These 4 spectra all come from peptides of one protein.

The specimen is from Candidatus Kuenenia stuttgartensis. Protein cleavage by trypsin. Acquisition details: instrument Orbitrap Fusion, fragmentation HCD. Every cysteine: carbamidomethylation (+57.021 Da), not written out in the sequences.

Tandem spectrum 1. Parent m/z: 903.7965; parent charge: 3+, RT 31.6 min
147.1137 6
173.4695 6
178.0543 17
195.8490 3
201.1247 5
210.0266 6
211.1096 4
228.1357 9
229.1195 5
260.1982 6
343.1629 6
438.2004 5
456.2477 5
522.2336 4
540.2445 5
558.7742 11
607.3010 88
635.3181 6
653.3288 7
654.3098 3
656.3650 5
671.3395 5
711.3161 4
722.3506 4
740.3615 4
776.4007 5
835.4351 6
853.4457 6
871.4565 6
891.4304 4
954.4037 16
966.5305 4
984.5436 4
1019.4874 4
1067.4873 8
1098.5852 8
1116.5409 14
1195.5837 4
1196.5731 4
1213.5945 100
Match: EVGGNTISILNIDAVPPQDCLNEIK - near certain
Assigned peaks: 147.1137: y1, 201.1247: a2, 211.1096: b2-18, 228.1357: internal LN, 229.1195: b2, 260.1982: y2, 343.1629: b4, 438.2004: internal PPQD, 456.2477: internal LNID, 540.2445: b6-18, 558.7742: y9^2, 607.3010: y10^2, 653.3288: b7-18, 654.3098: b7-17, 671.3395: b7, 711.3161: internal PPQDCL, 740.3615: b8-18, 776.4007: y6, 853.4457: b9-18, 871.4565: b9, 891.4304: y7, 966.5305: b10-18, 984.5436: b10, 1019.4874: y8, 1098.5852: b11, 1116.5409: y9, 1195.5837: y10-18, 1196.5731: y10-17, 1213.5945: y10

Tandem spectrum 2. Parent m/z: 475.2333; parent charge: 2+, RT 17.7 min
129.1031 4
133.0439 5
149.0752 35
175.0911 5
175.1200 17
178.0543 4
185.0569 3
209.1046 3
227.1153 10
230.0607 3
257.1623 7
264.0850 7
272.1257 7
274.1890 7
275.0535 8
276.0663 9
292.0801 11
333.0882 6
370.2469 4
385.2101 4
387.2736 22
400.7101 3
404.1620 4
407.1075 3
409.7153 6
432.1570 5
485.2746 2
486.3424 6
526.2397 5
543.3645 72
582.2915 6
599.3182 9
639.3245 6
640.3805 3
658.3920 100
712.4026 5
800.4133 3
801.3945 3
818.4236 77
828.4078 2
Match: MCDGVIVR - near certain
Assigned peaks: 133.0439: imm(C(cam)), 175.1200: y1, 257.1623: y2-17, 264.0850: a2, 272.1257: internal DGV, 274.1890: y2, 276.0663: internal CD, 292.0801: b2, 333.0882: internal CDG, 370.2469: y3-17, 385.2101: internal DGVI, 387.2736: y3, 400.7101: y7-18^2, 407.1075: b3, 409.7153: y7^2, 432.1570: internal CDGV, 486.3424: y4, 543.3645: y5, 640.3805: y6-18, 658.3920: y6, 800.4133: y7-18, 801.3945: y7-17, 818.4236: y7

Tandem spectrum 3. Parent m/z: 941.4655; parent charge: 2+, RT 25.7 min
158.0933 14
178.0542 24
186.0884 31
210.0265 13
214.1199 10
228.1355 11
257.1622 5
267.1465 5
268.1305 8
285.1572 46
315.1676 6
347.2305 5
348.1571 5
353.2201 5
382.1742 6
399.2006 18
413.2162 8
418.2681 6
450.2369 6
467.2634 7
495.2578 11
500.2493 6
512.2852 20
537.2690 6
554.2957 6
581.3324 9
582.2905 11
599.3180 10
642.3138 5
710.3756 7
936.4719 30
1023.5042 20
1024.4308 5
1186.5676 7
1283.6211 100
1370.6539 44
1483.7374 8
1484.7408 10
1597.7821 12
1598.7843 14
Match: NAVNLSPYSPEEYASLK - near certain
Assigned peaks: 158.0933: a2, 186.0884: b2, 214.1199: internal VN, 228.1355: internal NL, 257.1622: a3, 267.1465: b3-18, 268.1305: b3-17, 285.1572: b3, 315.1676: internal NLS, 347.2305: y3, 348.1571: internal SPY, 382.1742: b4-17, 399.2006: b4, 418.2681: y4, 495.2578: b5-17, 512.2852: b5, 581.3324: y5, 582.2905: b6-17, 599.3180: b6, 642.3138: y11^2, 710.3756: y6, 936.4719: y8, 1023.5042: y9, 1186.5676: y10, 1283.6211: y11, 1370.6539: y12, 1483.7374: y13, 1484.7408: y13 isotope, 1597.7821: y14, 1598.7843: y14 isotope

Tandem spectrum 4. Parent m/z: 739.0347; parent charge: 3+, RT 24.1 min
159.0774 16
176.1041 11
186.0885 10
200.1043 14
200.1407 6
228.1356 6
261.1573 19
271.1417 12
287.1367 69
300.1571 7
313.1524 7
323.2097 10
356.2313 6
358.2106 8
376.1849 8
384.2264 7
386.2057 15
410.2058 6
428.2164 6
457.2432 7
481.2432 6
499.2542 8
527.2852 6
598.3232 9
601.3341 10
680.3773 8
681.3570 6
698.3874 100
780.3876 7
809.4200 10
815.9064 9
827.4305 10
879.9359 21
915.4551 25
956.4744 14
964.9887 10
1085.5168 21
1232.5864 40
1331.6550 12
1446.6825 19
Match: TGQVAGAALDVFEEEPPKDNK - near certain
Assigned peaks: 159.0774: b2, 186.0885: internal GQ, 200.1043: internal AGA, 200.1407: internal QV-28, 228.1356: internal QV, 261.1573: y2, 271.1417: internal AGAA, 287.1367: b3, 300.1571: internal ALD, 323.2097: internal PPK, 358.2106: a4, 376.1849: y3, 386.2057: b4, 457.2432: b5, 601.3341: y5, 680.3773: y6-18, 681.3570: y6-17, 698.3874: y6, 780.3876: y13^2, 809.4200: y7-18, 815.9064: y14^2, 827.4305: y7, 879.9359: y16^2, 915.4551: y17^2, 956.4744: y8, 964.9887: y18^2, 1085.5168: y9, 1232.5864: y10, 1331.6550: y11, 1446.6825: y12

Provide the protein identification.
D-3-phosphoglycerate dehydrogenase (serA, Q1PZY1, Kuenenia stuttgartiensis).

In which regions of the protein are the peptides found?
MCDGVIVR (50-57), TGQVAGAALDVFEEEPPKDNK (255-275), NAVNLSPYSPEEYASLK (318-334), EVGGNTISILNIDAVPPQDCLNEIK (498-522).

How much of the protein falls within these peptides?
The covered part amounts to 71 of 535 residues (13%).